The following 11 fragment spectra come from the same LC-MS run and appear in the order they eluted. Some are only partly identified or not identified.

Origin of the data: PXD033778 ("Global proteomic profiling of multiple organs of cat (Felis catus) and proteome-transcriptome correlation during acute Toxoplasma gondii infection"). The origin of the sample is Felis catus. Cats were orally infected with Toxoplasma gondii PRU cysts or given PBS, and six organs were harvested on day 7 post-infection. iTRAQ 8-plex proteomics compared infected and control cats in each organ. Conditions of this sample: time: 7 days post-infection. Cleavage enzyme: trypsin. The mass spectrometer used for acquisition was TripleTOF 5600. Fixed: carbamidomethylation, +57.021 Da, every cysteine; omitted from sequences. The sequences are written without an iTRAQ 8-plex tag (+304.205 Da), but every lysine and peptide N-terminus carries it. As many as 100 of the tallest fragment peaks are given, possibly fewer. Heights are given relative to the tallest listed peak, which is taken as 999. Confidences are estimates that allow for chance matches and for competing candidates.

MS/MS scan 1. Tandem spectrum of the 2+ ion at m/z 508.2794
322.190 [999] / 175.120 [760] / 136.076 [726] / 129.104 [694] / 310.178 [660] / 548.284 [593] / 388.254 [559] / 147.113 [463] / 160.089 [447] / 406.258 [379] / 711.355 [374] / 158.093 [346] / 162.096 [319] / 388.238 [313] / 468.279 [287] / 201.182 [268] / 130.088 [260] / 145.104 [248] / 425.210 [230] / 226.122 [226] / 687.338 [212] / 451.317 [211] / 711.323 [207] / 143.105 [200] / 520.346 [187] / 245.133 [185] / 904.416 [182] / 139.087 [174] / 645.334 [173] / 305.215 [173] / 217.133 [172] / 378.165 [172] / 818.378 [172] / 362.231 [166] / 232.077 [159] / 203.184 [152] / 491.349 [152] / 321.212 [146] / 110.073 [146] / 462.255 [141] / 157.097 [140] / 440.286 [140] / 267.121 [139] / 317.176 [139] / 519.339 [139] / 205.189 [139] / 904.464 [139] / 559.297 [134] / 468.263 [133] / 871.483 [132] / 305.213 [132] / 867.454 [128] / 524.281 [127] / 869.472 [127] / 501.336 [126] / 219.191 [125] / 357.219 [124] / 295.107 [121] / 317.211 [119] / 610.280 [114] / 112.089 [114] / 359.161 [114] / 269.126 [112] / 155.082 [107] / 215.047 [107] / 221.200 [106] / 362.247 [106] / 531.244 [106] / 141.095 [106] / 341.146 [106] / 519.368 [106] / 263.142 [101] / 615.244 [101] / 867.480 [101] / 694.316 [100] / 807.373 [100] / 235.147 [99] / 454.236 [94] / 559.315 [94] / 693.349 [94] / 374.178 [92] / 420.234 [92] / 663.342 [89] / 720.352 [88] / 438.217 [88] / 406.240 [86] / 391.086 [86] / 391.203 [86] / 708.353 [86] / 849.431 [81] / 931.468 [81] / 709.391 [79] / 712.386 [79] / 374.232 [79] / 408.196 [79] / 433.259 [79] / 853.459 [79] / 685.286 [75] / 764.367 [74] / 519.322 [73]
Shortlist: no reliable match

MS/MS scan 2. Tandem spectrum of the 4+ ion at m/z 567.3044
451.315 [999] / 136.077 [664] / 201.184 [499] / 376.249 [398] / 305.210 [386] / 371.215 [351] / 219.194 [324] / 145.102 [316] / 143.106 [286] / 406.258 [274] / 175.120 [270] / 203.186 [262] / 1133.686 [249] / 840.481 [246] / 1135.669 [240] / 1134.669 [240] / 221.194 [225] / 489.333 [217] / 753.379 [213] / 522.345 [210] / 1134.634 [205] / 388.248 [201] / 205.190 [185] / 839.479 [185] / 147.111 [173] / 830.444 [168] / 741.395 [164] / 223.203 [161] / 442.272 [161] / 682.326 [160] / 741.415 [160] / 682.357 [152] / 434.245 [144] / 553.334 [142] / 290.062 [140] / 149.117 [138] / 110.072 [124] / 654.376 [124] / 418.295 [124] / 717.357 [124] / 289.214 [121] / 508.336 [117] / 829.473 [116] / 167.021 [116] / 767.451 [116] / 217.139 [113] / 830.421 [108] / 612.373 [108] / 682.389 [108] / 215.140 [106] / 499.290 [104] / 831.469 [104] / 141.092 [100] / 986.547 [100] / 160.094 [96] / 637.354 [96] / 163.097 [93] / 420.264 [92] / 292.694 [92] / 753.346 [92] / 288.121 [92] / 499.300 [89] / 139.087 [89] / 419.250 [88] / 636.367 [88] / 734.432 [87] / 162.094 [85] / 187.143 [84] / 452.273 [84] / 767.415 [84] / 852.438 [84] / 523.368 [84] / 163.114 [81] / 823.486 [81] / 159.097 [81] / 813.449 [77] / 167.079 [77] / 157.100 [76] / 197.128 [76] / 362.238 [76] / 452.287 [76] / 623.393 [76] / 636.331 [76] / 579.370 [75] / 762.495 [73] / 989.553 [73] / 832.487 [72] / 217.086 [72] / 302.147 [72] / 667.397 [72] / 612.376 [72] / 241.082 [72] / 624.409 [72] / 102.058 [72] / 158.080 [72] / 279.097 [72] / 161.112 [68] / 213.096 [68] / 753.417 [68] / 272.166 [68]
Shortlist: not identified

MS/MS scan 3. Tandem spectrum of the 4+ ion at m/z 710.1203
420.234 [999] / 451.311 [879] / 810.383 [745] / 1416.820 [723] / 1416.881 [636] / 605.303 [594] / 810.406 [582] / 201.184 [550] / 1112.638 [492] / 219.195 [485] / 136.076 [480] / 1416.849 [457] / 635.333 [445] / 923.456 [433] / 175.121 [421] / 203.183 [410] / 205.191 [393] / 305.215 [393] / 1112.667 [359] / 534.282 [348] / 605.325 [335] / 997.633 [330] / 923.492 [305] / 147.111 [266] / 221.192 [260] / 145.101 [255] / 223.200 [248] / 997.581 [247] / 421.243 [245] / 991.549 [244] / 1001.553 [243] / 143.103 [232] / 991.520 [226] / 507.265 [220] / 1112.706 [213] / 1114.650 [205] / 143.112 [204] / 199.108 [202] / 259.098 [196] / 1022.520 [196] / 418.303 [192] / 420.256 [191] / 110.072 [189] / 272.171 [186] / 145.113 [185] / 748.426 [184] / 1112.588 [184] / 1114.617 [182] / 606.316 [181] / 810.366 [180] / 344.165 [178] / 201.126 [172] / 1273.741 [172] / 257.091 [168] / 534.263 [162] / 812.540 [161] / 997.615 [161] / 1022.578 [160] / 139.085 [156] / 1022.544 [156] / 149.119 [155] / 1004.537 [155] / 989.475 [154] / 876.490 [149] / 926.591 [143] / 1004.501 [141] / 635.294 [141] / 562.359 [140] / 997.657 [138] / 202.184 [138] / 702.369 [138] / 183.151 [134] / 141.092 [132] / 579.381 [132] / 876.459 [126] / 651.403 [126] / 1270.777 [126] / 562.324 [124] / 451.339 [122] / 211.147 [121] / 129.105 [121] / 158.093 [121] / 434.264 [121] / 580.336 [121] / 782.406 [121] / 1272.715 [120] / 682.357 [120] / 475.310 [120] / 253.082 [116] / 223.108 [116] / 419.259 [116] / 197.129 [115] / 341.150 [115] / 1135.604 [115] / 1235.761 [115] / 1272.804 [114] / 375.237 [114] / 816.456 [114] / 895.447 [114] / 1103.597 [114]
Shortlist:
* SDQLQQVVQSQGFVSYCQK (confidence 90%)
Peak assignments:
136.076,immonium Y
305.215,tag ion
451.311,y(1)
507.265,b(2)
562.359,y(2)-NH3
579.381,y(2)
635.333,b(3)
748.426,b(4)
876.459,b(5)
1004.537,b(6)
1103.597,b(7)

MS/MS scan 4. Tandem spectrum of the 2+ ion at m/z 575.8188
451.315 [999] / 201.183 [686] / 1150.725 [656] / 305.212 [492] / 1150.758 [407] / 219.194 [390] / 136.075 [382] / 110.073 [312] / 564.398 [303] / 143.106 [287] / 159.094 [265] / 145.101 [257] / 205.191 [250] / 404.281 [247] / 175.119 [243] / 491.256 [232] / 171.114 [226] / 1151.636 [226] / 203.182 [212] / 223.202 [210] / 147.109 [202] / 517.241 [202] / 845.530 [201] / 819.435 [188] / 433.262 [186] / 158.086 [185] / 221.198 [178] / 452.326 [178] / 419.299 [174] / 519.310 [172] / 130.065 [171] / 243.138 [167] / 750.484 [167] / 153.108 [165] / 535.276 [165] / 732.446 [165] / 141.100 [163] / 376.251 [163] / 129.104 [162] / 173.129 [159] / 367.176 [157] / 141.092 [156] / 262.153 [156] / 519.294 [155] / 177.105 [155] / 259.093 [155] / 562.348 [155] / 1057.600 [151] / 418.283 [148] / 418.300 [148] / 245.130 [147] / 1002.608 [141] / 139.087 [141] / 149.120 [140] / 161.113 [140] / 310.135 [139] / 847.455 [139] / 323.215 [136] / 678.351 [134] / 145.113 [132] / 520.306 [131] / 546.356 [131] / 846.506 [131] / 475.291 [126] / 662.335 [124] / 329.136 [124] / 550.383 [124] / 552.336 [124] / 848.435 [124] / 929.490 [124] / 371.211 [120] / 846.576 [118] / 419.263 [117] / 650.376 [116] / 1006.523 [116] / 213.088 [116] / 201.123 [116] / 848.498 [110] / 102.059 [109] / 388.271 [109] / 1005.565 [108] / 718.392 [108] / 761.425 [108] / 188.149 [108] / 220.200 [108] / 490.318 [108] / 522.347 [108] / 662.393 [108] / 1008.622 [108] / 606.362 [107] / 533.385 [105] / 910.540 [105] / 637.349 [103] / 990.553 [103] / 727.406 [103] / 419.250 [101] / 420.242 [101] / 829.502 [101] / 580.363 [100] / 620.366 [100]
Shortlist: unknown

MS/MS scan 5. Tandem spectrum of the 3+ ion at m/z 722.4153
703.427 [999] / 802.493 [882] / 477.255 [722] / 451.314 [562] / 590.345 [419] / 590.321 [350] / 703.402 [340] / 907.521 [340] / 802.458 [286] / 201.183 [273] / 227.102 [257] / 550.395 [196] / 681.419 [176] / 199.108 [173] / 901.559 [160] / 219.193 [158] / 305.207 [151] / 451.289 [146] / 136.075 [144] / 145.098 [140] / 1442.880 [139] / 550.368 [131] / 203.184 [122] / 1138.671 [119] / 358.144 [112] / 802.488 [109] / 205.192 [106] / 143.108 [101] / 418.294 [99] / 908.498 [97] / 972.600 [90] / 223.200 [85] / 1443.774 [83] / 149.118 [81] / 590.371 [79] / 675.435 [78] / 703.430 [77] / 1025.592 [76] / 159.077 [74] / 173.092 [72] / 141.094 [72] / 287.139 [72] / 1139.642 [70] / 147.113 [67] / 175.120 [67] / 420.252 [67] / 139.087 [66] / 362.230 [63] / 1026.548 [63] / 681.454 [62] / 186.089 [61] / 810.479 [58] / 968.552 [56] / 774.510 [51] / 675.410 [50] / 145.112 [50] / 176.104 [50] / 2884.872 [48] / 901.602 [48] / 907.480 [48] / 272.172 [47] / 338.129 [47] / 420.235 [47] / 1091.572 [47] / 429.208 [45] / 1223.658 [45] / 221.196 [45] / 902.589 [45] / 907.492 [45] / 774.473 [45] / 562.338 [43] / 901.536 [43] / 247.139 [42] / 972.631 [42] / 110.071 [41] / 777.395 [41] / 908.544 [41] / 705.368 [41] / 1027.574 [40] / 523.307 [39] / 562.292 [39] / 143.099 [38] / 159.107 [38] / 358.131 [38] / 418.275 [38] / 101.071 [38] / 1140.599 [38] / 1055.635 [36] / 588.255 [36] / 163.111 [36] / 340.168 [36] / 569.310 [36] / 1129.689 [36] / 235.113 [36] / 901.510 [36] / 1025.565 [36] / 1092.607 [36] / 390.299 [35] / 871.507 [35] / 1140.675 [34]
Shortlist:
* GDILVVATGQPEMVK (confidence 99%)
Peak assignments:
101.071,immonium Q
358.144,internal-PEM
362.230,b(1)
451.314,y(1)
477.255,b(2)
550.395,y(2)
590.345,b(3)
675.435,a(4)
681.419,y(3)
703.430,b(4)
802.493,b(5)
810.479,y(4)
901.559,b(6)
907.521,y(5)
972.600,b(7)
1055.635,b(8)-H2O
1092.607,y(7)

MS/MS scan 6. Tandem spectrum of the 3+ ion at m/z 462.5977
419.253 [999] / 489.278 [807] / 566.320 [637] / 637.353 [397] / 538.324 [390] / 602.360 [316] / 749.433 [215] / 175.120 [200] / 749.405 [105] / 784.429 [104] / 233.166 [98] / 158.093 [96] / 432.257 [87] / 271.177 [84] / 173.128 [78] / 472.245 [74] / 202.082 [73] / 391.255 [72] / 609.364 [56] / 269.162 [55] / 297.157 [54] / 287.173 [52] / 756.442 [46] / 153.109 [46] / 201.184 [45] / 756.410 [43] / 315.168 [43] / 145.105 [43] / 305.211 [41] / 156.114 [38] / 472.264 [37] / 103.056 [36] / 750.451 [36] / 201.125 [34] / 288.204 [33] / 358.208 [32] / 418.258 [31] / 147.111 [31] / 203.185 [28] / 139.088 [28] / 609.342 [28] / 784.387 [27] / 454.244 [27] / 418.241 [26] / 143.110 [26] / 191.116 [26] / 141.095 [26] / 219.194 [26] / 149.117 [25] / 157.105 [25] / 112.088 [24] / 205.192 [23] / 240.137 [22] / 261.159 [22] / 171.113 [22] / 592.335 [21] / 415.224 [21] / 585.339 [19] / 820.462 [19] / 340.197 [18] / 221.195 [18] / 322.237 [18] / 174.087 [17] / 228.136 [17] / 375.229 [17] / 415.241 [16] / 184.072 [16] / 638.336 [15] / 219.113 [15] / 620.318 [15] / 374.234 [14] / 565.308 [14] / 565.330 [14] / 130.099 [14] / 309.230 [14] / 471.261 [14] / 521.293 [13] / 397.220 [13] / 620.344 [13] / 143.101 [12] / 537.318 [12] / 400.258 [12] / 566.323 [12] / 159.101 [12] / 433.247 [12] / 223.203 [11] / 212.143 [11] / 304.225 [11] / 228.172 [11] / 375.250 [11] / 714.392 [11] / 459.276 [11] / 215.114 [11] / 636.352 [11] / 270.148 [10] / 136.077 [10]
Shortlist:
* NFAFIGGSLR (confidence 99%)
Peak assignments:
112.088,immonium R-NH3
158.093,y(1)-NH3
171.113,internal-IG
173.128,internal-SL-CO
175.120,y(1)
184.072,internal-GGS-H2O
191.116,internal-FA-CO
201.125,internal-SL
202.082,internal-GGS
219.113,internal-FA
228.136,internal-IGG
233.166,internal-FI-CO
261.159,internal-FI
271.177,y(2)-NH3
288.204,y(2)
305.211,tag ion
315.168,internal-IGGS
358.208,y(3)-NH3
375.229,y(3)
391.255,a(1)
415.224,y(4)-NH3
419.253,b(1)
432.257,y(4)
471.261,y(5)-H2O
472.245,y(5)-NH3
489.278,y(5)
538.324,a(2)
566.323,b(2)
585.339,y(6)-NH3
602.360,y(6)
609.364,a(3)
620.344,b(3)-NH3
637.353,b(3)
749.433,y(7)
784.429,b(4)
820.462,y(8)

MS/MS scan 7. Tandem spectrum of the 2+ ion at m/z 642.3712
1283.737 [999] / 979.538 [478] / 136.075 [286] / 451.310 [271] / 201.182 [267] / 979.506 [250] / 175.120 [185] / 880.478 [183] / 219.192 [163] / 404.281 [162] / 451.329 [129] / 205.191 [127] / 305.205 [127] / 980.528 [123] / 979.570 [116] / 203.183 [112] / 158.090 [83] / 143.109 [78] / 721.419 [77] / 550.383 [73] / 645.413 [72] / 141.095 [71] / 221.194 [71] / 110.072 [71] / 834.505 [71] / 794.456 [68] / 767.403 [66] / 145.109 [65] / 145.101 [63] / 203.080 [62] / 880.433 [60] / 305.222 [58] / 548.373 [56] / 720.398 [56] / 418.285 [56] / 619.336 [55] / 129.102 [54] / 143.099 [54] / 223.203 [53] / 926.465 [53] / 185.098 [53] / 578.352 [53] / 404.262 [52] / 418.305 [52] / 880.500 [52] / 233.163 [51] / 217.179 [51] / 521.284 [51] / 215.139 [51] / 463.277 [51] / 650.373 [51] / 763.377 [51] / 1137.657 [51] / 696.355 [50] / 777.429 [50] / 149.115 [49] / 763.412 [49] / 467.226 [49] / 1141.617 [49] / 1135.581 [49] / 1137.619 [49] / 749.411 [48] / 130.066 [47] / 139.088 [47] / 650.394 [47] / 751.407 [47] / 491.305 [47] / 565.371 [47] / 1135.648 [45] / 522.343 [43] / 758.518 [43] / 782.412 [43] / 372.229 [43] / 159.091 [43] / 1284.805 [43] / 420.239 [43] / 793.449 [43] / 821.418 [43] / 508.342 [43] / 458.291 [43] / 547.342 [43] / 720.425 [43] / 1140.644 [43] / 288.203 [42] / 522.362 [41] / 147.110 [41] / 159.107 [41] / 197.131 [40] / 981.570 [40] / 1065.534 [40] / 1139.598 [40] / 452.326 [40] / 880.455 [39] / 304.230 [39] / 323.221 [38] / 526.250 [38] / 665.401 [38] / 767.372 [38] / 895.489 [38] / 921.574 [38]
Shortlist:
* VLAGLYMGR (confidence 90%)
Peak assignments:
136.075,immonium Y
158.090,y(1)-NH3
175.120,y(1)
404.281,b(1)
526.250,y(4)
645.413,b(4)
696.355,y(6)
758.518,b(5)
767.372,y(7)
880.478,y(8)
921.574,b(6)

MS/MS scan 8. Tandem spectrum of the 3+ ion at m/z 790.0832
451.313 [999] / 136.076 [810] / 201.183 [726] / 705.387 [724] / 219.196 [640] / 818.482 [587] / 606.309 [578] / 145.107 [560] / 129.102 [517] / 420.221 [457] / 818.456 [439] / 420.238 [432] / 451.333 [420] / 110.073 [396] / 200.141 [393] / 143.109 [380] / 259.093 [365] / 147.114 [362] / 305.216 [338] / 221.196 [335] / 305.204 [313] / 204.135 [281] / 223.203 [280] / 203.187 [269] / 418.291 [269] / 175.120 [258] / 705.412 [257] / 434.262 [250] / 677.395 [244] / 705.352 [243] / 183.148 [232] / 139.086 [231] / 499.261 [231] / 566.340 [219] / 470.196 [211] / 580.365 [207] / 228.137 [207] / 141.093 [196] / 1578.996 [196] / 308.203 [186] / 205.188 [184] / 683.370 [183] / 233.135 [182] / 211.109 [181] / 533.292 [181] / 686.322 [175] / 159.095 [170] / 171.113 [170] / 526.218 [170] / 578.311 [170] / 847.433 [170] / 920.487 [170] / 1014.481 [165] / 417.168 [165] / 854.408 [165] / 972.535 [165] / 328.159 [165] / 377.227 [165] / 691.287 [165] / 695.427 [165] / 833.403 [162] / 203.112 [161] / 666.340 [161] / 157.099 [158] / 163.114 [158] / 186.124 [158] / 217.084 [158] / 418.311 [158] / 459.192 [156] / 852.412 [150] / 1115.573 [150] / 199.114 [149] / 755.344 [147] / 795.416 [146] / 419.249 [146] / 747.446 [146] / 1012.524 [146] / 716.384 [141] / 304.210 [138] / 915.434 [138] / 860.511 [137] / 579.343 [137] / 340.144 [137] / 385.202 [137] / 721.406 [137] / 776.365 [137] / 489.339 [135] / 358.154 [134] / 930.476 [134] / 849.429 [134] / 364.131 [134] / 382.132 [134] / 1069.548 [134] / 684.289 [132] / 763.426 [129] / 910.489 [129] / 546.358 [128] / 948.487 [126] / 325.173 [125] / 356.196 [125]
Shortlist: no confident match

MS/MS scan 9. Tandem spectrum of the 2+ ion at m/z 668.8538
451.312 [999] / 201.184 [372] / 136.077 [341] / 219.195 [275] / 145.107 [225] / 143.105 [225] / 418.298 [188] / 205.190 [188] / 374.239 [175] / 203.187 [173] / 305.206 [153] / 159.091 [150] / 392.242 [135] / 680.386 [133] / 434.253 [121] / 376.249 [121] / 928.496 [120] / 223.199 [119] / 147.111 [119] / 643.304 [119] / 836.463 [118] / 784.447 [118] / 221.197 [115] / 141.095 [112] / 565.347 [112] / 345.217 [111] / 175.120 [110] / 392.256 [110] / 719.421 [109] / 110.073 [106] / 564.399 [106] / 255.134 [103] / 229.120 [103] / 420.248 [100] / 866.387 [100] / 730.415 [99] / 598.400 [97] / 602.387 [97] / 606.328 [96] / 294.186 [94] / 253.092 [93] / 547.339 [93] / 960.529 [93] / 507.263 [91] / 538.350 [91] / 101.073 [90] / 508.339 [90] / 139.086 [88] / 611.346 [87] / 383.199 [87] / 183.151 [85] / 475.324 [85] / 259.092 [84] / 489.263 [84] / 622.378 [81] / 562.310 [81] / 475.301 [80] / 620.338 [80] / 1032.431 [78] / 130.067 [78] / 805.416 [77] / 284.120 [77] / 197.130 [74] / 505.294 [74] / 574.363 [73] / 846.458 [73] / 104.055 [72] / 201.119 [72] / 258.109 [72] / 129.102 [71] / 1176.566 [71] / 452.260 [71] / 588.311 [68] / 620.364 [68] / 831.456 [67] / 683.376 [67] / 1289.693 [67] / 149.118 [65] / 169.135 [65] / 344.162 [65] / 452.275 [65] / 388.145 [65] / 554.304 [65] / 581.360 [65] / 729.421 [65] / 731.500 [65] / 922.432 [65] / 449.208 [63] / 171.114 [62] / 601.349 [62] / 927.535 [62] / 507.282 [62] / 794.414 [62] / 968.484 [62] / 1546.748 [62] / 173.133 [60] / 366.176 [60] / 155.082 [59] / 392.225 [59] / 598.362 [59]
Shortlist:
* SDFPPQWR (confidence 25%)
Peak assignments:
101.073,immonium Q
159.091,immonium W
175.120,y(1)
392.242,b(1)
489.263,y(3)
507.263,b(2)
683.376,y(5)

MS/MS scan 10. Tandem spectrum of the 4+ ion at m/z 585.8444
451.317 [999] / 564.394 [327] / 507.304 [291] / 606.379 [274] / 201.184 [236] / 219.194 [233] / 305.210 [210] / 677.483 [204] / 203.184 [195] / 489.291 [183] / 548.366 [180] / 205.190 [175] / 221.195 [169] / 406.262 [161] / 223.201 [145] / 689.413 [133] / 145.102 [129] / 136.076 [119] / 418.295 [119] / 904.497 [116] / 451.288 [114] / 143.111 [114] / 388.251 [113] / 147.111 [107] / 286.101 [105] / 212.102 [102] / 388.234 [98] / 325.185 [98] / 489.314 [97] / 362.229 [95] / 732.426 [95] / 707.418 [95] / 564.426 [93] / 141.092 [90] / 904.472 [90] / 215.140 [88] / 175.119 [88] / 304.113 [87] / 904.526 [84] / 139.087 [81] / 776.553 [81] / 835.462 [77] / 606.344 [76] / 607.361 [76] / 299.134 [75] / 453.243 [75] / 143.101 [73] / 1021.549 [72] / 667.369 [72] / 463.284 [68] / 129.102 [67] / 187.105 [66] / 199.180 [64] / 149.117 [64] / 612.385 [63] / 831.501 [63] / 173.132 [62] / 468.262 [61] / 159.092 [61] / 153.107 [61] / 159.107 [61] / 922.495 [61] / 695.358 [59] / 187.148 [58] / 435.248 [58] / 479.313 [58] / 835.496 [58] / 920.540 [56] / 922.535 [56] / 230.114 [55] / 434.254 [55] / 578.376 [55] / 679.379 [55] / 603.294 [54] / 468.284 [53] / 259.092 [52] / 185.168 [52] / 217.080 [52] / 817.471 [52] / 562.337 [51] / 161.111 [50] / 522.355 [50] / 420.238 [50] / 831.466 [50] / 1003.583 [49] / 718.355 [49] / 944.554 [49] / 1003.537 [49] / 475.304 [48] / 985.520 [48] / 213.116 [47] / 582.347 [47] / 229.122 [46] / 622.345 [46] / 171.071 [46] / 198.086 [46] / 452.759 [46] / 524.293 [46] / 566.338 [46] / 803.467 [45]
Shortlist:
* TAEALNLDAALFELIK (confidence 70%)
Peak assignments:
305.210,tag ion
406.262,b(1)
451.317,y(1)
564.394,y(2)
606.344,b(3)
677.483,y(3)
904.497,b(6)

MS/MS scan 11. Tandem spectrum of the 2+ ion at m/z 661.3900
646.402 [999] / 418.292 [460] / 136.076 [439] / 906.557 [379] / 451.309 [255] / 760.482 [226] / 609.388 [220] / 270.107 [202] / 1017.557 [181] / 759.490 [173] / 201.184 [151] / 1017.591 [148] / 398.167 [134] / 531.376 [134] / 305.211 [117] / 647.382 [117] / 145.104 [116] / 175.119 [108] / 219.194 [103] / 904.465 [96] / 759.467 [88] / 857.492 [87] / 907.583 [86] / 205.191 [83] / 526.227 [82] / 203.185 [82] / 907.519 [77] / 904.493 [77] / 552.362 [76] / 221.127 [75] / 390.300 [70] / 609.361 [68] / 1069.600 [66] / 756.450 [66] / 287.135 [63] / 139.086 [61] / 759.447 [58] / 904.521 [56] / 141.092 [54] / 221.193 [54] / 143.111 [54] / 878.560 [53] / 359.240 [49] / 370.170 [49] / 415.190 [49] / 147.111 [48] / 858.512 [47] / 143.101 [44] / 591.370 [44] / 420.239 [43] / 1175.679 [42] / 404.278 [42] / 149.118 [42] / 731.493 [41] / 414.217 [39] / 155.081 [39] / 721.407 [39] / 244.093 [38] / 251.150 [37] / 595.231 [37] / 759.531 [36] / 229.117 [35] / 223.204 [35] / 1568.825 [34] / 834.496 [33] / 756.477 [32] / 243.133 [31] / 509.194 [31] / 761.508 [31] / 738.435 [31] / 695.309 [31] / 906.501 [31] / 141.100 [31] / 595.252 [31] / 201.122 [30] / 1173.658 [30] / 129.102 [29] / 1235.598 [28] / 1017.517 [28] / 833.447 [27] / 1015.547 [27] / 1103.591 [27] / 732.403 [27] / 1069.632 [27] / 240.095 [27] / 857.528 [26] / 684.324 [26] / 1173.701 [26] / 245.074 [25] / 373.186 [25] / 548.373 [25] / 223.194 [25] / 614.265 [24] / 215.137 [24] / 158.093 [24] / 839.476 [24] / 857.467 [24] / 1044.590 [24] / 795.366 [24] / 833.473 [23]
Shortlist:
* LATMLEALR (confidence 90%)
Peak assignments:
158.093,y(1)-NH3
175.119,y(1)
305.211,tag ion
359.240,y(3)
390.300,a(1)
418.292,b(1)
721.407,b(4)
732.403,y(6)
833.447,y(7)
834.496,b(5)
904.493,y(8)